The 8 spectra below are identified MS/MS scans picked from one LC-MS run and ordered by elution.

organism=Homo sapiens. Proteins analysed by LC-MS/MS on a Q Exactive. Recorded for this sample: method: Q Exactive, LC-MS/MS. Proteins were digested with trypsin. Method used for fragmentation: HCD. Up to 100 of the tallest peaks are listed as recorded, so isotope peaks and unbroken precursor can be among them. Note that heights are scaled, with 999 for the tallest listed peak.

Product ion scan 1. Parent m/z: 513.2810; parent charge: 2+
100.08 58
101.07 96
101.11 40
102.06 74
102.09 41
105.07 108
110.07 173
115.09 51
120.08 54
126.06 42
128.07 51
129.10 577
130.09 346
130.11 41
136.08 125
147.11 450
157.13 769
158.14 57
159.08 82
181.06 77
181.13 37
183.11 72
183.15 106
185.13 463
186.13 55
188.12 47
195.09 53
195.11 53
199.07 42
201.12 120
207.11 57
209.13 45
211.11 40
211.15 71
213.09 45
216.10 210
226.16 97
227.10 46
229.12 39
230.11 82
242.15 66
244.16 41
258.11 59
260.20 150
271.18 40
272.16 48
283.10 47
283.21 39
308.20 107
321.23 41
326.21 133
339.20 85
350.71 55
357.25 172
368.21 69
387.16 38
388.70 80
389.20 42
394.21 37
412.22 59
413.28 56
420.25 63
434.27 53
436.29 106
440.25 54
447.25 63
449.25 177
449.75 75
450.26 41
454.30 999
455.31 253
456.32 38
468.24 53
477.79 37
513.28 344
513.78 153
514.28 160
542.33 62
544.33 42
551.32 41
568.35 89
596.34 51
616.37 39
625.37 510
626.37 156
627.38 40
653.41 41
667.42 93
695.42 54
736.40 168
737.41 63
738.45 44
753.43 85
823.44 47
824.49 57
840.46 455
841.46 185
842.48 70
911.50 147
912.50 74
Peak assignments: 147.11 -> y1, 260.20 -> y2, 357.25 -> y3, 454.30 -> y4, 568.35 -> y5, 625.37 -> y6, 753.43 -> y7, 840.46 -> y8, 911.50 -> y9, 185.13 -> b2, 272.16 -> b3, 129.10 -> y1-H2O, 130.09 -> y1-NH3, 436.29 -> y4-H2O, 551.32 -> y5-NH3, 736.40 -> y7-NH3, 823.44 -> y8-NH3, 412.22 -> y8-NH3++, 447.25 -> y9-H2O++, 157.13 -> a2, 244.16 -> a3, 159.08 -> int(AS), 183.15 -> int(PL-CO), 195.11 -> int(PP), 211.15 -> int(PL), 216.10 -> int(SQ), 308.20 -> int(PPL), 387.16 -> int(SQGN), 101.07 -> immonium Q, 101.11 -> immonium K, 130.11 -> y1-H2O isotope, 158.14 -> a2 isotope, 186.13 -> b2 isotope, 455.31 -> y4 isotope, 626.37 -> y6 isotope, 627.38 -> y6 2nd isotope, 737.41 -> y7-NH3 isotope, 841.46 -> y8 isotope, 912.50 -> y9 isotope
First choice: LASQGNPPLK selected as M+1 (good)
Calculated monoisotopic mass: 1023.5713 Da

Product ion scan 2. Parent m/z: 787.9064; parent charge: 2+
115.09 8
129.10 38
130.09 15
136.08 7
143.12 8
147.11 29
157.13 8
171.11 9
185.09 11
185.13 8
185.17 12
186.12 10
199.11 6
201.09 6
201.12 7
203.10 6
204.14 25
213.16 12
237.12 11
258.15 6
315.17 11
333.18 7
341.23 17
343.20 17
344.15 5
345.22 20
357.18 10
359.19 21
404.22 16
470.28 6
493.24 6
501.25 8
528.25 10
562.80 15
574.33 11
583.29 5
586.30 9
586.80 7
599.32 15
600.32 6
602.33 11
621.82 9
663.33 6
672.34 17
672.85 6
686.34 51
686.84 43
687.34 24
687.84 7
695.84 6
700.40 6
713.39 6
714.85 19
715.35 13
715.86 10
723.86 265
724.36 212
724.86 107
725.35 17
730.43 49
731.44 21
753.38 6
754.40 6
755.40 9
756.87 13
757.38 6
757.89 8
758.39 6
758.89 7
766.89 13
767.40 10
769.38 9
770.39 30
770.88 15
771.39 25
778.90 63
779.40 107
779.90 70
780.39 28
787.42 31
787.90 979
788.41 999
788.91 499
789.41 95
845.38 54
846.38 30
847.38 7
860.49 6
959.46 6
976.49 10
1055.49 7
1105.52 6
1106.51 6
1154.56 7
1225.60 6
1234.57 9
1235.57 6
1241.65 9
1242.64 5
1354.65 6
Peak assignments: 147.11 -> y1, 204.14 -> y2, 333.18 -> y3, 404.22 -> y4, 574.33 -> y6, 730.43 -> y7, 976.49 -> y9, 1105.52 -> y10, 1234.57 -> y11, 695.84 -> y12++, 185.13 -> b2, 341.23 -> b3, 470.28 -> b4, 599.32 -> b5, 845.38 -> b7, 501.25 -> b8++, 586.30 -> b10++, 621.82 -> b11++, 686.34 -> b12++, 714.85 -> b13++, 129.10 -> y1-H2O, 130.09 -> y1-NH3, 186.12 -> y2-H2O, 315.17 -> y3-H2O, 713.39 -> y7-NH3, 959.46 -> y9-NH3, 1055.49 -> b9-NH3, 528.25 -> b9-NH3++, 1154.56 -> b10-NH3, 1225.60 -> b11-NH3, 1354.65 -> b12-NH3, 157.13 -> a2, 778.90 -> precursor-H2O++, 779.40 -> precursor-NH3++, 787.90 -> precursor++, 143.12 -> int(AV-CO), 171.11 -> int(AV), 201.09 -> int(AE), 357.18 -> int(VAEG), 586.80 -> b10++ isotope, 686.84 -> b12++ isotope, 687.34 -> b12++ 2nd isotope, 687.84 -> b12++ 3rd isotope, 715.35 -> b13++ isotope, 779.90 -> precursor-NH3++ isotope, 780.39 -> precursor-NH3++ 2nd isotope, 788.41 -> precursor++ isotope, 788.91 -> precursor++ 2nd isotope, 789.41 -> precursor++ 3rd isotope, 846.38 -> b7 isotope, 847.38 -> b7 2nd isotope, 1235.57 -> y11 isotope
First choice: LAREEMDRAVAEGK (firm)
Calculated monoisotopic mass: 1573.7882 Da

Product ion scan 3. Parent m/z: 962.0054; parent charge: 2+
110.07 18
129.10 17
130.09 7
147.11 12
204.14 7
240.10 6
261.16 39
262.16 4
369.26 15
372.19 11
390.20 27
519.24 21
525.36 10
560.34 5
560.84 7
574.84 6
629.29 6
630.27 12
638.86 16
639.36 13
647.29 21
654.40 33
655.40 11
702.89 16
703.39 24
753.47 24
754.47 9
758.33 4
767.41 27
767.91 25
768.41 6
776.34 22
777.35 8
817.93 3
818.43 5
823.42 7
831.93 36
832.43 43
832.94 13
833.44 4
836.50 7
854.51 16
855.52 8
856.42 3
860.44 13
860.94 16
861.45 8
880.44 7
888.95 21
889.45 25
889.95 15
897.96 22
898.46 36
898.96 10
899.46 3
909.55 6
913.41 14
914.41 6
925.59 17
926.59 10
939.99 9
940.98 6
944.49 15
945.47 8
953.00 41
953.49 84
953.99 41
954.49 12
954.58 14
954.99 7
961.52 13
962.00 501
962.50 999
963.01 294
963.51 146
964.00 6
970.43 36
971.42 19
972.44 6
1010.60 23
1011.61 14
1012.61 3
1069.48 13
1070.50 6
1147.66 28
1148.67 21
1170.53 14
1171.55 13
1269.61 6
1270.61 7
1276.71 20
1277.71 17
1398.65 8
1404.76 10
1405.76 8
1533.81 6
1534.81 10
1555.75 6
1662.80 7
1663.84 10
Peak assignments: 147.11 -> y1, 204.14 -> y2, 261.16 -> y3, 390.20 -> y4, 519.24 -> y5, 647.29 -> y6, 776.34 -> y7, 913.41 -> y8, 970.43 -> y9, 1069.48 -> y10, 1170.53 -> y11, 1269.61 -> y12, 1398.65 -> y13, 369.26 -> b3, 525.36 -> b5, 654.40 -> b6, 753.47 -> b7, 854.51 -> b8, 1010.60 -> b10, 1147.66 -> b11, 1276.71 -> b12, 638.86 -> b12++, 1404.76 -> b13, 702.89 -> b13++, 1533.81 -> b14, 767.41 -> b14++, 831.93 -> b15++, 860.44 -> b16++, 888.95 -> b17++, 129.10 -> y1-H2O, 130.09 -> y1-NH3, 372.19 -> y4-H2O, 629.29 -> y6-H2O, 630.27 -> y6-NH3, 758.33 -> y7-H2O, 836.50 -> b8-H2O, 823.42 -> b15-NH3++, 880.44 -> b17-NH3++, 953.00 -> precursor-H2O++, 953.49 -> precursor-NH3++, 962.00 -> precursor++, 110.07 -> immonium H, 262.16 -> y3 isotope, 639.36 -> b12++ isotope, 655.40 -> b6 isotope, 703.39 -> b13++ isotope, 754.47 -> b7 isotope, 767.91 -> b14++ isotope, 768.41 -> b14++ 2nd isotope, 777.35 -> y7 isotope, 832.43 -> b15++ isotope, 832.94 -> b15++ 2nd isotope, 833.44 -> b15++ 3rd isotope, 855.52 -> b8 isotope, 860.94 -> b16++ isotope, 861.45 -> b16++ 2nd isotope, 889.45 -> b17++ isotope, 889.95 -> b17++ 2nd isotope, 914.41 -> y8 isotope, 953.99 -> precursor-NH3++ isotope, 954.49 -> precursor-NH3++ 2nd isotope, 954.99 -> precursor-NH3++ 3rd isotope, 962.50 -> precursor++ isotope, 963.01 -> precursor++ 2nd isotope, 963.51 -> precursor++ 3rd isotope, 971.42 -> y9 isotope, 972.44 -> y9 2nd isotope, 1011.61 -> b10 isotope, 1012.61 -> b10 2nd isotope, 1070.50 -> y10 isotope, 1148.67 -> b11 isotope, 1270.61 -> y12 isotope, 1277.71 -> b12 isotope, 1405.76 -> b13 isotope, 1534.81 -> b14 isotope
First choice: VLRGVEVTVGHEQEEGGK (firm)
Calculated monoisotopic mass: 1921.9858 Da

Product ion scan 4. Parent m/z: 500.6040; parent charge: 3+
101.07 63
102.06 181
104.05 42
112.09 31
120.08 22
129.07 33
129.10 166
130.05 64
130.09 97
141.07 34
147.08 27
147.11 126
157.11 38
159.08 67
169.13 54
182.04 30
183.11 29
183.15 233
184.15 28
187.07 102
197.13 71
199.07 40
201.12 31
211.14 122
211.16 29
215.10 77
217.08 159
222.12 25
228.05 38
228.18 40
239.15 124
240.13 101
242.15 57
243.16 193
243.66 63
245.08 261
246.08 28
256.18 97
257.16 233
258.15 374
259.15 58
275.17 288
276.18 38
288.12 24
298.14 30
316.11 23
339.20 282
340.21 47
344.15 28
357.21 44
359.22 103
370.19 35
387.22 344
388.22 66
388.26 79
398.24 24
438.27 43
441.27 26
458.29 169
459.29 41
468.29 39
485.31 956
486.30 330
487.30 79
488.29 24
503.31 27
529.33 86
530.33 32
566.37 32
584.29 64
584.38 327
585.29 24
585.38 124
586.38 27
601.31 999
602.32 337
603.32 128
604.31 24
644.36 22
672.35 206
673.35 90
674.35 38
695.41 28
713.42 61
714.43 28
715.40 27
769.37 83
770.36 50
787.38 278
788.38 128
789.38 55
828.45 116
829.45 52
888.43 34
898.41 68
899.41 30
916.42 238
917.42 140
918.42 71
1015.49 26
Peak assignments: 147.11 -> y1, 275.17 -> y2, 388.26 -> y3, 485.31 -> y4, 243.16 -> y4++, 584.38 -> y5, 713.42 -> y6, 357.21 -> y6++, 828.45 -> y7, 256.18 -> b2, 387.22 -> b3, 601.31 -> b5, 672.35 -> b6, 787.38 -> b7, 916.42 -> b8, 1015.49 -> b9, 129.10 -> y1-H2O, 130.09 -> y1-NH3, 257.16 -> y2-H2O, 258.15 -> y2-NH3, 468.29 -> y4-NH3, 695.41 -> y6-H2O, 239.15 -> b2-NH3, 120.08 -> b2-NH3++, 370.19 -> b3-NH3, 584.29 -> b5-NH3, 769.37 -> b7-H2O, 898.41 -> b8-H2O, 228.18 -> a2, 359.22 -> a3, 644.36 -> a6, 888.43 -> a8, 159.08 -> int(DA-CO), 169.13 -> int(VP-CO), 183.15 -> int(PI-CO), 187.07 -> int(DA), 197.13 -> int(VP), 211.14 -> int(PI), 215.10 -> int(VD), 217.08 -> int(N[Deamidated]E-CO), 242.15 -> int(IQ), 245.08 -> int(N[Deamidated]E), 316.11 -> int(AN[Deamidated]E), 339.20 -> int(PIQ), 344.15 -> int(N[Deamidated]EV), 438.27 -> int(VPIQ), 101.07 -> immonium Q, 102.06 -> immonium E, 104.05 -> immonium M, 112.09 -> immonium R-NH3, 184.15 -> int(PI-CO) isotope, 243.66 -> y4++ isotope, 246.08 -> int(N[Deamidated]E) isotope, 259.15 -> y2-NH3 isotope, 276.18 -> y2 isotope, 340.21 -> int(PIQ) isotope, 388.22 -> b3 isotope, 585.29 -> b5-NH3 isotope, 585.38 -> y5 isotope, 586.38 -> y5 2nd isotope, 602.32 -> b5 isotope, 603.32 -> b5 2nd isotope, 604.31 -> b5 3rd isotope, 673.35 -> b6 isotope, 674.35 -> b6 2nd isotope, 714.43 -> y6 isotope, 788.38 -> b7 isotope, 789.38 -> b7 2nd isotope, 829.45 -> y7 isotope, 899.41 -> b8-H2O isotope, 917.42 -> b8 isotope, 918.42 -> b8 2nd isotope
First choice: RVMVDAN[Deamidated]EVPIQK (firm)
Calculated monoisotopic mass: 1498.7814 Da

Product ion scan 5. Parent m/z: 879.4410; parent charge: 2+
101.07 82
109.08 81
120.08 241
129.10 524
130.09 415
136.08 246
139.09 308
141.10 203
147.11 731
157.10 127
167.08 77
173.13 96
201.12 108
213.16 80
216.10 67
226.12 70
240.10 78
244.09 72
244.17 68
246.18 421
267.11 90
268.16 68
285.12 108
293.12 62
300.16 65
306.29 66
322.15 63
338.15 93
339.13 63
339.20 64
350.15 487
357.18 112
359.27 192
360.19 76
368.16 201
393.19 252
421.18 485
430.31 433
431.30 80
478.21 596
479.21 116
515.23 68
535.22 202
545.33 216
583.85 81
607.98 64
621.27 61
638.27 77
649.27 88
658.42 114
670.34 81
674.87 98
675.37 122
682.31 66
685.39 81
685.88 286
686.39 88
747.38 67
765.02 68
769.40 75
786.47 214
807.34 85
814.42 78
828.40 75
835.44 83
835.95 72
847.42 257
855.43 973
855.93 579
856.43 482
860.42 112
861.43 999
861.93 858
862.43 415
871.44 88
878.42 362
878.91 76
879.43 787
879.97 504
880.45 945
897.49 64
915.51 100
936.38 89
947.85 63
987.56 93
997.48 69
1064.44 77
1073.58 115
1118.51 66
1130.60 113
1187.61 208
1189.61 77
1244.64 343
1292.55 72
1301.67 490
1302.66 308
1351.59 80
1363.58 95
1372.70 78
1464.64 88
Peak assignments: 147.11 -> y1, 246.18 -> y2, 359.27 -> y3, 430.31 -> y4, 545.33 -> y5, 658.42 -> y6, 786.47 -> y7, 915.51 -> y8, 1073.58 -> y10, 1130.60 -> y11, 1187.61 -> y12, 1244.64 -> y13, 1301.67 -> y14, 1372.70 -> y15, 129.10 -> y1-H2O, 130.09 -> y1-NH3, 897.49 -> y8-H2O, 167.08 -> b2-H2O, 368.16 -> b5-H2O, 157.10 -> a2, 216.10 -> int(AGS), 300.16 -> int(LDA), 357.18 -> int(QLD), 101.07 -> immonium Q, 1302.66 -> y14 isotope
First choice: [Acetyl]-AAGSGAGGGGSAEQLDALVK (firm)
Calculated monoisotopic mass: 1756.8592 Da

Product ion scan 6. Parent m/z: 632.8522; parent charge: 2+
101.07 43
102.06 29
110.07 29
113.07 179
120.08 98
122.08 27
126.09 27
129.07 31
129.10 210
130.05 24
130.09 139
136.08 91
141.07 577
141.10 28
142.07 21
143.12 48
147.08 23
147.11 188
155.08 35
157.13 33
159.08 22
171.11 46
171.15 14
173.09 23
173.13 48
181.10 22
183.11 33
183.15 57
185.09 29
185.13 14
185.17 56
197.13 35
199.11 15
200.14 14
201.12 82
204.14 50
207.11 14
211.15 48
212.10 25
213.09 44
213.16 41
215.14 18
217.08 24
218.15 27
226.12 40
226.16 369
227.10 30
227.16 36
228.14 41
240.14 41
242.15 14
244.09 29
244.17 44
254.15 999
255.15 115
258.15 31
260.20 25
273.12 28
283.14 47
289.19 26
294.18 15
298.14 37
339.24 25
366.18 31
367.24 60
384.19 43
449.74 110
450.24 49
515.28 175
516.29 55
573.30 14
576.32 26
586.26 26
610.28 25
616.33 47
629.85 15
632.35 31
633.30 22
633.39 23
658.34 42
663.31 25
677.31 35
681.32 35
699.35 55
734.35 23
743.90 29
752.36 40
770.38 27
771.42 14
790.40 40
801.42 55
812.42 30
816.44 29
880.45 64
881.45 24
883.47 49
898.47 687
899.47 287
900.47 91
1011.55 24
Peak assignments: 147.11 -> y1, 218.15 -> y2, 289.19 -> y3, 515.28 -> y5, 616.33 -> y6, 801.42 -> y8, 898.47 -> y9, 449.74 -> y9++, 1011.55 -> y10, 141.07 -> b1, 254.15 -> b2, 367.24 -> b3, 129.10 -> y1-H2O, 130.09 -> y1-NH3, 200.14 -> y2-H2O, 201.12 -> y2-NH3, 880.45 -> y9-H2O, 881.45 -> y9-NH3, 113.07 -> a1, 226.16 -> a2, 339.24 -> a3, 155.08 -> int(PG), 171.11 -> int(TP-CO), 181.10 -> int(TP-H2O), 183.15 -> int(LP-CO), 199.11 -> int(TP), 211.15 -> int(LP), 227.10 -> int(PE), 283.14 -> int(PGQ), 298.14 -> int(PEA), 384.19 -> int(PGQT), 610.28 -> int(PGQTPE), 101.07 -> immonium Q, 102.06 -> immonium E, 142.07 -> b1 isotope, 227.16 -> a2 isotope, 255.15 -> b2 isotope, 450.24 -> y9++ isotope, 516.29 -> y5 isotope, 899.47 -> y9 isotope, 900.47 -> y9 2nd isotope
First choice: [Carbamyl]-PLLPGQTPEAAK (firm)
Calculated monoisotopic mass: 1263.6823 Da

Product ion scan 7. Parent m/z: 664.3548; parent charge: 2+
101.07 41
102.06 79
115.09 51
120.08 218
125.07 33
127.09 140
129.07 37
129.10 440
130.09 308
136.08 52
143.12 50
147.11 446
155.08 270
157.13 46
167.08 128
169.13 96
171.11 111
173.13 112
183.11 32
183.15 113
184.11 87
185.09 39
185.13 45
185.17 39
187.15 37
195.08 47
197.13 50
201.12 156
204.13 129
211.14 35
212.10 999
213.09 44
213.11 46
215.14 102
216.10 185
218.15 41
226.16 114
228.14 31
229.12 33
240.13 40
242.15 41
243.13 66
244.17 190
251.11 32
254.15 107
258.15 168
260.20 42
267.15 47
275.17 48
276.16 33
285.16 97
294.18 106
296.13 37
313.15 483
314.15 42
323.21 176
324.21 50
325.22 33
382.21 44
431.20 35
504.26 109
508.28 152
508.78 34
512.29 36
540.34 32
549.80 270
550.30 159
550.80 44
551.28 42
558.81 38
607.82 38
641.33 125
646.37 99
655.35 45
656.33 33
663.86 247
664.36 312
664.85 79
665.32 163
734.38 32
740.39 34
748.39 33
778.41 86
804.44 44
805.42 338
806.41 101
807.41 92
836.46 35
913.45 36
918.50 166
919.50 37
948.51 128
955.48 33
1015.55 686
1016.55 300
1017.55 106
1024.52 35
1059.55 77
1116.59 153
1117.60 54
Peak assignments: 147.11 -> y1, 276.16 -> y2, 504.26 -> y4, 748.39 -> y6, 805.42 -> y7, 918.50 -> y8, 1015.55 -> y9, 508.28 -> y9++, 1116.59 -> y10, 558.81 -> y10++, 212.10 -> b2, 313.15 -> b3, 129.10 -> y1-H2O, 130.09 -> y1-NH3, 258.15 -> y2-H2O, 549.80 -> y10-H2O++, 195.08 -> b2-NH3, 296.13 -> b3-NH3, 184.11 -> a2, 285.16 -> a3, 655.35 -> precursor-H2O++, 664.36 -> precursor++, 143.12 -> int(IG-CO), 171.11 -> int(IG), 183.15 -> int(PI-CO), 201.12 -> int(EV-CO), 211.14 -> int(PI), 215.14 -> int(LE-CO), 216.10 -> int(NT), 229.12 -> int(EV), 243.13 -> int(LE), 431.20 -> int(GMLE), 512.29 -> int(PIGML), 641.33 -> int(PIGMLE), 102.06 -> immonium E, 213.11 -> b2 isotope, 314.15 -> b3 isotope, 508.78 -> y9++ isotope, 550.30 -> y10-H2O++ isotope, 550.80 -> y10-H2O++ 2nd isotope, 664.85 -> precursor++ isotope, 806.41 -> y7 isotope, 807.41 -> y7 2nd isotope, 919.50 -> y8 isotope, 1016.55 -> y9 isotope, 1017.55 -> y9 2nd isotope, 1117.60 -> y10 isotope
First choice: PNTPIGMLEVEK (firm)
Calculated monoisotopic mass: 1326.6853 Da

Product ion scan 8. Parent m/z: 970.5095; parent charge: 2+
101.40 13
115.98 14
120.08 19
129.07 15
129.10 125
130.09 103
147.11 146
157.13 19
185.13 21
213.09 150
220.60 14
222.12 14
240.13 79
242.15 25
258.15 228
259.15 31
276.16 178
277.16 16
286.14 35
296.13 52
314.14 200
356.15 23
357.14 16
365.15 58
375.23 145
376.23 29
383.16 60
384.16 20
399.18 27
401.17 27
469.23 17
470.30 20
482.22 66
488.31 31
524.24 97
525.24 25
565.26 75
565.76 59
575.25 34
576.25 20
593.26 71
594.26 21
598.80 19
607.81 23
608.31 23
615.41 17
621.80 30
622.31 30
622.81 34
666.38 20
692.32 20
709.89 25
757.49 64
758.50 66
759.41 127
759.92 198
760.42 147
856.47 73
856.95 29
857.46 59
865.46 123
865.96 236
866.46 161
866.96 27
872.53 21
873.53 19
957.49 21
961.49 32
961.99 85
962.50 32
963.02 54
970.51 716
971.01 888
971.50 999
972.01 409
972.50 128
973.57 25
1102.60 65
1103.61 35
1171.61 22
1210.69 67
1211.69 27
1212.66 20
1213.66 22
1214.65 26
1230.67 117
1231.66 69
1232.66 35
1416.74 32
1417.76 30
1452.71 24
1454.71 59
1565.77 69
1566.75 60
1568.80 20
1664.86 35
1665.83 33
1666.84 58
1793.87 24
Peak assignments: 147.11 -> y1, 276.16 -> y2, 375.23 -> y3, 488.31 -> y4, 757.49 -> y6, 872.53 -> y7, 973.57 -> y8, 1102.60 -> y9, 1230.67 -> y10, 759.41 -> y13++, 865.46 -> y15++, 524.24 -> b5, 1452.71 -> b13, 1565.77 -> b14, 1664.86 -> b15, 1793.87 -> b16, 129.10 -> y1-H2O, 130.09 -> y1-NH3, 258.15 -> y2-H2O, 470.30 -> y4-H2O, 1212.66 -> y10-H2O, 1213.66 -> y10-NH3, 856.95 -> y15-NH3++, 593.26 -> b6-H2O, 692.32 -> b7-H2O, 961.49 -> precursor-H2O++, 961.99 -> precursor-NH3++, 970.51 -> precursor++, 213.09 -> int(PD), 296.13 -> int(PDT-H2O), 314.14 -> int(PDT), 401.17 -> int(PDTS), 259.15 -> y2-H2O isotope, 277.16 -> y2 isotope, 376.23 -> y3 isotope, 525.24 -> b5 isotope, 594.26 -> b6-H2O isotope, 759.92 -> y13++ isotope, 760.42 -> y13++ 2nd isotope, 857.46 -> y15-NH3++ isotope, 865.96 -> y15++ isotope, 866.46 -> y15++ 2nd isotope, 866.96 -> y15++ 3rd isotope, 962.50 -> precursor-NH3++ isotope, 971.01 -> precursor++ isotope, 971.50 -> precursor++ 2nd isotope, 972.01 -> precursor++ 3rd isotope, 1103.61 -> y9 isotope, 1231.66 -> y10 isotope, 1232.66 -> y10 2nd isotope
First choice: [Gln->pyro-Glu]-QVPDTSVQETDRILVEK (firm)
Calculated monoisotopic mass: 1938.9898 Da